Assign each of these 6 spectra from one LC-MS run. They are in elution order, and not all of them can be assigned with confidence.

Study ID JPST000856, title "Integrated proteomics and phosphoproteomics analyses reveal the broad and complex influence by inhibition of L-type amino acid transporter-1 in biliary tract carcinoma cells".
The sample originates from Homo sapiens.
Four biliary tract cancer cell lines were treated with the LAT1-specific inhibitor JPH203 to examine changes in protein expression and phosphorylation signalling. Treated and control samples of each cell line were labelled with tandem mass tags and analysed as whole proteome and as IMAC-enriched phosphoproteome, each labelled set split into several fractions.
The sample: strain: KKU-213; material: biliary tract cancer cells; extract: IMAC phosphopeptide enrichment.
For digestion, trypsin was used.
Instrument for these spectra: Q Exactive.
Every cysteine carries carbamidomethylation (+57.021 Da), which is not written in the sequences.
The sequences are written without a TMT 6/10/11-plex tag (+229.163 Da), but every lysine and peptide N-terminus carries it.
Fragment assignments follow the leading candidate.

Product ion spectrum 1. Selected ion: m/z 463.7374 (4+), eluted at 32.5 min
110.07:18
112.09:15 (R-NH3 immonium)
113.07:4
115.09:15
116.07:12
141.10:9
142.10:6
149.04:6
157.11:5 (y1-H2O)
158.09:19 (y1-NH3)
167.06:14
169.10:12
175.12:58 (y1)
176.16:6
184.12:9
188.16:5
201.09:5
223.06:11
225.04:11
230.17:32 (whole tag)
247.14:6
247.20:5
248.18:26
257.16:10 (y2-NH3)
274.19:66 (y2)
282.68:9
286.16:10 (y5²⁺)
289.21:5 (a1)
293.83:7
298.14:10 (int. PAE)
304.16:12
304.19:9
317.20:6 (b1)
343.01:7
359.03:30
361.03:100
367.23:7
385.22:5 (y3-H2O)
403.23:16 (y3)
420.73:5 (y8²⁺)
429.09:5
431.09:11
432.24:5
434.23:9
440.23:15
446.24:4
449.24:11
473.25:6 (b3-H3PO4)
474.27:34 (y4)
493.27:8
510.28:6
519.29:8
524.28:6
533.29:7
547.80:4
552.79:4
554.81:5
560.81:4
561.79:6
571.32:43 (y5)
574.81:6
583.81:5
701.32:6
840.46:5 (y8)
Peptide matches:
  SS[Phospho]SERRPATPAEVR (45%)
  SSS[Phospho]ERRPATPAEVR (35%)
  S[Phospho]SSERRPATPAEVR (10%)
  SSSERRPAT[Phospho]PAEVR (10%)
Same sequence; the site is what is uncertain.
Organism: Homo sapiens; Neutral mass: 1850.920 Da

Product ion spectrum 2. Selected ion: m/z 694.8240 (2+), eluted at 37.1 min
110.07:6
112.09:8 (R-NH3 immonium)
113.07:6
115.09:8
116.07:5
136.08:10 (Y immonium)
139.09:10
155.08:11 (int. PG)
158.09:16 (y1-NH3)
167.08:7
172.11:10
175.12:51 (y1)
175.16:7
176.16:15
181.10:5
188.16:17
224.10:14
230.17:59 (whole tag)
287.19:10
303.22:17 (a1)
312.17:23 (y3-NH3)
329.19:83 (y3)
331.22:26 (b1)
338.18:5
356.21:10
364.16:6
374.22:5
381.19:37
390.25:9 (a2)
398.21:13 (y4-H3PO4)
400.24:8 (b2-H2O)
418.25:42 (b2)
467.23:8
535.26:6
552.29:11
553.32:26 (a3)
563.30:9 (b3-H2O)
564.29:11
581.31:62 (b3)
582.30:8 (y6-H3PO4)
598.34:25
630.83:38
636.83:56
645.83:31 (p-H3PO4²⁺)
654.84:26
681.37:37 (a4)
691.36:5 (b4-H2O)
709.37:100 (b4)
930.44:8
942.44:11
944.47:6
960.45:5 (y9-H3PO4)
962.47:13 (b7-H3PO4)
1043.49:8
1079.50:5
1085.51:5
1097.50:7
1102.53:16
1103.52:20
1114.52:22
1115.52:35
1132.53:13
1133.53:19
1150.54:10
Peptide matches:
  TSYQPSS[Phospho]PGR (95%)
  TSYQPS[Phospho]SPGR (5%)
Same sequence; the site is what is uncertain.
Molecular formula: C53[13C]4H91N15[15N]O22P; Error: -0.1 ppm; Intensity explained: 55%; Organism: Homo sapiens; Neutral mass: 1387.633 Da

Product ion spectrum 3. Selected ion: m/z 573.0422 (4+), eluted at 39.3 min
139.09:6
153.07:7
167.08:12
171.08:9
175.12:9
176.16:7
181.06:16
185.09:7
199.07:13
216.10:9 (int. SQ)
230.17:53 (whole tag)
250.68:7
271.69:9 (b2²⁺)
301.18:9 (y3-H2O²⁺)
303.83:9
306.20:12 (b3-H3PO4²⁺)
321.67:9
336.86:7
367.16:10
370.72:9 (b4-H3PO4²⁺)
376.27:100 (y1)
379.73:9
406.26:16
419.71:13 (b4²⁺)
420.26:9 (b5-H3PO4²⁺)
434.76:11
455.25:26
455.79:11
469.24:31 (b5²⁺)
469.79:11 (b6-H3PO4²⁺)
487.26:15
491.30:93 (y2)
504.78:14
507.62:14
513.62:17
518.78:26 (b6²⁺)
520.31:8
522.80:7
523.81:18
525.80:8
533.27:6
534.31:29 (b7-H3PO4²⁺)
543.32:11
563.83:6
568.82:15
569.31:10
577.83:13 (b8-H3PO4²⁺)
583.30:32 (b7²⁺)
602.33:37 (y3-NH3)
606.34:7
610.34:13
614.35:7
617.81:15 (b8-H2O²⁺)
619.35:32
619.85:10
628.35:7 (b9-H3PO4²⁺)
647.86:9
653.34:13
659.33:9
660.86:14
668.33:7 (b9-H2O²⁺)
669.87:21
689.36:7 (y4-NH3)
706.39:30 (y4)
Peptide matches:
  RRS[Phospho]EVVESTTESQDK (99%)
Molecular formula: C85[13C]8H160N25[15N]2O37P; Error: -0.8 ppm; Intensity explained: 54%; Organism: Homo sapiens; Neutral mass: 2288.140 Da

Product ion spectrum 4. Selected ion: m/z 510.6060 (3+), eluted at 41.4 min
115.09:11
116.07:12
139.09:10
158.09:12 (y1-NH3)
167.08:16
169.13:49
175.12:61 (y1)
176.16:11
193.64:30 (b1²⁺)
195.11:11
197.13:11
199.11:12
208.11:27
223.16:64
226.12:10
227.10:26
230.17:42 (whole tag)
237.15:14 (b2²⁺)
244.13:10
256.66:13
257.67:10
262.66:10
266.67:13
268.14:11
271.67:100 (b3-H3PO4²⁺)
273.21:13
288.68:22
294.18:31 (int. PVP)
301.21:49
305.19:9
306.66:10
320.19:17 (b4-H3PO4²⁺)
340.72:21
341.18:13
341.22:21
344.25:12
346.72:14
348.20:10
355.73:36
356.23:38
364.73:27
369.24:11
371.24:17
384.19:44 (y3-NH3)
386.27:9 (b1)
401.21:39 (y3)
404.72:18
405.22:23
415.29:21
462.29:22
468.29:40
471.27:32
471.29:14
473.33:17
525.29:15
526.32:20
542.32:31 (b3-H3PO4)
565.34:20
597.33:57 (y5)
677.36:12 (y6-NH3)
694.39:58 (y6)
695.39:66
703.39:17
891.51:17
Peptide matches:
  RSS[Phospho]PVPPVPER (95%)
Molecular formula: C61[13C]4H110N18[15N]O21P; Error: -0.3 ppm; Intensity explained: 36%; Organism: Homo sapiens; Neutral mass: 1528.796 Da

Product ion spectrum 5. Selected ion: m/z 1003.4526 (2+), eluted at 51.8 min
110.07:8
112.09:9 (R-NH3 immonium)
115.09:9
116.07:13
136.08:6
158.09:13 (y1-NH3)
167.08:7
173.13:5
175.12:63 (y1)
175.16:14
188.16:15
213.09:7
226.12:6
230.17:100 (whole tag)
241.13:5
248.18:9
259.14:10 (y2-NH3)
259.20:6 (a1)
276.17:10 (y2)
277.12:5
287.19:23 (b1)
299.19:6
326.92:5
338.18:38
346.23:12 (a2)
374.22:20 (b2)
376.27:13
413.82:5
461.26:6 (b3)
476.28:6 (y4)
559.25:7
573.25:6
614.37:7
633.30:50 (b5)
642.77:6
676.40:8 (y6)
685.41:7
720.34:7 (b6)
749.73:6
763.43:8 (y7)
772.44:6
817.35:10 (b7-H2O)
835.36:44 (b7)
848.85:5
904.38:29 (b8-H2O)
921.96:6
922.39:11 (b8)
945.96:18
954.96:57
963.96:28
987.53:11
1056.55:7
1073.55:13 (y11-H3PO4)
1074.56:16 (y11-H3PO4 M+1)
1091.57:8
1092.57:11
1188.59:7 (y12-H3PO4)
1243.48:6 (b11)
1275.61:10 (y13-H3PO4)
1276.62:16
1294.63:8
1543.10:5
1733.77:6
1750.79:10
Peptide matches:
  GSSGDSDSPGS[Phospho]SSLSLTR (80%)
  GSSGDSDS[Phospho]PGSSSLSLTR (15%)
Same sequence; the site is what is uncertain.
Organism: Homo sapiens; Neutral mass: 2004.891 Da

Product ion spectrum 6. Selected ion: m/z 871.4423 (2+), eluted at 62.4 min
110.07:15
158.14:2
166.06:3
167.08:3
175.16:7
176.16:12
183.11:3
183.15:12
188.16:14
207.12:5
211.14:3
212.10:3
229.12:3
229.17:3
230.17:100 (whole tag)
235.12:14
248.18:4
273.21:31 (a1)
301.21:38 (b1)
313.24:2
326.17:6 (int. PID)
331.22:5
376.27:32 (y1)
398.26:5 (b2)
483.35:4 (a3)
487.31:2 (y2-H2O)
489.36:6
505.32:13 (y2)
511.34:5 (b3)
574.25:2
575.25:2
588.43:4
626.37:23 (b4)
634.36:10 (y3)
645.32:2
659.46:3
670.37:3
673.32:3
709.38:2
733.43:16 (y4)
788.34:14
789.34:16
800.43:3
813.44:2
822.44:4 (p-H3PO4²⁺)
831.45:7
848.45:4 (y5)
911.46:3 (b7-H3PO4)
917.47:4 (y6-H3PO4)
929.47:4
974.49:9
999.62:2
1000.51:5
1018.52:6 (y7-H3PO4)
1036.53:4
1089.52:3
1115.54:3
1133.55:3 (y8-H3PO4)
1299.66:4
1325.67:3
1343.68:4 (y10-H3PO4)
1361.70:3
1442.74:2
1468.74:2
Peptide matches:
  APIDTS[Phospho]DVEEK (70%)
  APIDT[Phospho]SDVEEK (20%)
Same sequence; the site is what is uncertain.
Organism: Homo sapiens; Neutral mass: 1740.870 Da